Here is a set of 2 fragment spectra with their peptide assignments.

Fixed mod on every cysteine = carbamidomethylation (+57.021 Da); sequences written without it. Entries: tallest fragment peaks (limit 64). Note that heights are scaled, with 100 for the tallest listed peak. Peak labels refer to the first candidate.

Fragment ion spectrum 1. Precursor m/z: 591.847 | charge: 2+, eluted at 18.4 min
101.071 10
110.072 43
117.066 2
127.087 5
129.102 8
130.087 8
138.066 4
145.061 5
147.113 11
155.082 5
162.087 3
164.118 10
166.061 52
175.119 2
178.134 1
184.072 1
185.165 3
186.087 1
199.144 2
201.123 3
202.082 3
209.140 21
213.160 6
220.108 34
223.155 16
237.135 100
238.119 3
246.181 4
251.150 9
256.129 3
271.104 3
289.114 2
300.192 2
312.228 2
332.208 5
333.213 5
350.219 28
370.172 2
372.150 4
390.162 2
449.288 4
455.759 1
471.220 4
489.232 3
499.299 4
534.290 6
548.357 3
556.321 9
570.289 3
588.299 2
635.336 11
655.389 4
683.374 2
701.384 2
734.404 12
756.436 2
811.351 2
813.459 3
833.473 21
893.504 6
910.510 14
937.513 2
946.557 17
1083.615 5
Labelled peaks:
mz,ion
147.11,y1
246.18,y2
333.21,y3
534.29,y5
635.34,y6
734.40,y7
833.47,y8
946.56,y9
1083.62,y10
237.14,b2
350.22,b3
449.29,b4
548.36,b5
937.51,b9
129.10,y1-H2O
130.09,y1-NH3
332.21,b3-H2O
209.14,a2
184.07,SN-H2O internal
185.17,IV-CO internal
199.14,VV internal
201.12,VT internal
202.08,SN internal
213.16,IV internal
223.16,HI-CO internal
251.15,HI internal
271.10,SNS-H2O internal
289.11,SNS internal
300.19,VVT internal
312.23,IVV internal
390.16,TSNS internal
110.07,Imm-H
Call: VHIVVTSNSVK
Conf.: 0.99
Other possibilities: n/a
Share of listed intensity explained: 64% | Backbone bonds with an ion: 9 of 10 | Order not fixed by the main ion series: S7-N8

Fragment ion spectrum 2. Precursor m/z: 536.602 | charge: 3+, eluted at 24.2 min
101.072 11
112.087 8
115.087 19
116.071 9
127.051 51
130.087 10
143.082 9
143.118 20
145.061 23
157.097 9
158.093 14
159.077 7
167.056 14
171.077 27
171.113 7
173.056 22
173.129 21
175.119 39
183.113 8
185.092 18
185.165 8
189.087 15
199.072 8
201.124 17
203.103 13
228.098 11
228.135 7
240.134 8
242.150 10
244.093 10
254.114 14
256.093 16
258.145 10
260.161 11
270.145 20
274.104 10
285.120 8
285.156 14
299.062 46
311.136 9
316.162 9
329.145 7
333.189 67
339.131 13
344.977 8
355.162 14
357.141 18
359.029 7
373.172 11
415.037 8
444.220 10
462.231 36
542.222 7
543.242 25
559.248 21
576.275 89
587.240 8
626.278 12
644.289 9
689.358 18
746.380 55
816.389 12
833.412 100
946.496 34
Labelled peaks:
mz,ion
175.12,y1
333.19,y3
462.23,y4
576.28,y5
689.36,y6
746.38,y7
833.41,y8
946.50,y9
173.06,b2
274.10,b3
158.09,y1-NH3
316.16,y3-NH3
444.22,y4-H2O
559.25,y5-NH3
816.39,y8-NH3
256.09,b3-H2O
357.14,b4-H2O
644.29,b7-H2O
145.06,a2
143.12,GL-CO internal
159.08,GT internal
171.08,TS-H2O internal
171.11,GL internal
173.13,TV-CO internal
183.11,TV-H2O internal
185.09,TT-H2O internal
189.09,TS internal
201.12,TV internal
203.10,TT internal
228.14,LN internal
240.13,LSG-H2O internal
244.09,NE internal
258.15,LSG internal
285.16,GLN internal
112.09,Imm-R-NH3
Call: GDTTSTVLSGLNEGTR
Conf.: 0.99
Other possibilities: n/a
Share of listed intensity explained: 67% | Backbone bonds with an ion: 10 of 15 | Order not fixed by the main ion series: G1-D2, T4-V7, G14-T15

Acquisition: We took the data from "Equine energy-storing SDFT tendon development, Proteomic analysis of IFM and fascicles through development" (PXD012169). The sample under study is from Equus caballus. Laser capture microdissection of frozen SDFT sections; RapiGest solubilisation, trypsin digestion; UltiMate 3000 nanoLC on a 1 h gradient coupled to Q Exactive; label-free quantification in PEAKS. Digestion: trypsin. MS used: Q Exactive.